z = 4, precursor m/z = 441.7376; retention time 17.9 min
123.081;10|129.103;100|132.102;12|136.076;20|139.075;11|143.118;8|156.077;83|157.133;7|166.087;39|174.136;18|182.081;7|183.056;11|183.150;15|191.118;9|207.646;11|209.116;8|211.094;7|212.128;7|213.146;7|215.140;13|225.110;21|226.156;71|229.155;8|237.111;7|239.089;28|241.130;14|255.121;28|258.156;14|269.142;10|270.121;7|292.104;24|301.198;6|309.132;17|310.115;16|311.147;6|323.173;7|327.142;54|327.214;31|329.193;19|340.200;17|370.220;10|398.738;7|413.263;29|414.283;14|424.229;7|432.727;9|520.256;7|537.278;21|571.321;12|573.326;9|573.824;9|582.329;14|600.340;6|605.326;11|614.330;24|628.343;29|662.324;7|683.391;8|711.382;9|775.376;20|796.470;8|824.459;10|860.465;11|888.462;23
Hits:
* TRAIEGM[Oxidation]LPKNPLGNH - confident
Formula: C75H126N24O23S
Calculated mass: 1762.9148 Da
Explained intensity: 39%
Cleavages seen: 10 of 15
Protein match: Large ribosomal subunit protein uL13 (rplM, A0A0K2GC42)
Species: Nitrospira moscoviensis
Stretches of unproven order: T1-R2, I4-E5, P9-N11, P12-L13
Ion assignments: 156.077 -> y1+; 241.130 -> b2-NH3+; 258.156 -> b2+; 269.142 -> y5++; 270.121 -> y2+; 301.198 -> a3+; 309.132 -> y3-H2O+; 310.115 -> y3-NH3+; 327.142 -> y3+; 329.193 -> b3+; 340.200 -> int(PKN); 520.256 -> y5-NH3+; 537.278 -> y5+; 571.321 -> b5+; 605.326 -> b11-H2O++; 614.330 -> b11++; 628.343 -> b6+; 711.382 -> b7-CH4SO+; 775.376 -> b7+; 824.459 -> b8-CH4SO+; 860.465 -> a8+; 888.462 -> b8+

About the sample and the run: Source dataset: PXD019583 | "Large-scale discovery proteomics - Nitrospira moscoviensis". Organism(s): Nitrospira moscoviensis. Sample details: strain: M-1; genome: NZ_CP011801.1; material: cells; medium: NOB mineral salts medium with nitrite; setting: membrane bioreactor, steady state; extract: membrane protein fraction (DDM solubilised). Digestion protease: chymotrypsin. The data come from Q Exactive.